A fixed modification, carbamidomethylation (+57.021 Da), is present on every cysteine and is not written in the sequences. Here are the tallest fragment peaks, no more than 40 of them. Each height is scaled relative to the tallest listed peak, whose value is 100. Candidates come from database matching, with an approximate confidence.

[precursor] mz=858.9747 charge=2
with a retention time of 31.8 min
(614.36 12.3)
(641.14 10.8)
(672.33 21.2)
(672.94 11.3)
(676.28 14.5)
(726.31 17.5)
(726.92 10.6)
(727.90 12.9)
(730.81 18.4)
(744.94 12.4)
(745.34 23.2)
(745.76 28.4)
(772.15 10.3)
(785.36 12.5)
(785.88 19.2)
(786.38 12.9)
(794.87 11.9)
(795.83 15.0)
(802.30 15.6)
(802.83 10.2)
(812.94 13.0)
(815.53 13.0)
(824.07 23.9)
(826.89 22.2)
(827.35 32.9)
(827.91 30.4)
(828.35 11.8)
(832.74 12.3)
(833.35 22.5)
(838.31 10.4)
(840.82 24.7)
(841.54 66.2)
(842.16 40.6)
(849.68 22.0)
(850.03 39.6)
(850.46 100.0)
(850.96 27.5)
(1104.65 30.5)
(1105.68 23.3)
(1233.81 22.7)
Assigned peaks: 676.28: y6, 850.03: precursor-H2O++, 1104.65: y10, 1105.68: y10 M+1
Candidate: EKVQKGEELSVIETK, 0.90
Mods: none | Monoisotopic mass: 1715.9305 Da | From protein: Magnesium-chelatase subunit ChlI-2, chloroplastic (CHLI2, Q5XF33) | Location: 157-171 | Observed mass: 1715.935 Da | Order not fixed by the main ion series: E1-K5, G6-L9, S10-K15

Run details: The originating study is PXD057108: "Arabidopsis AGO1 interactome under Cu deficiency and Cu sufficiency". The sample analysed here came from Arabidopsis thaliana. Experimental condition: strain: Col-0; material: seedlings; time: 12 days growth; extract: Strep-Tactin affinity purification of TST-AGO1 complexes. Enzyme: trypsin. Data were collected with CID fragmentation on Orbitrap Fusion. Fragment tolerance: 0.5 m/z.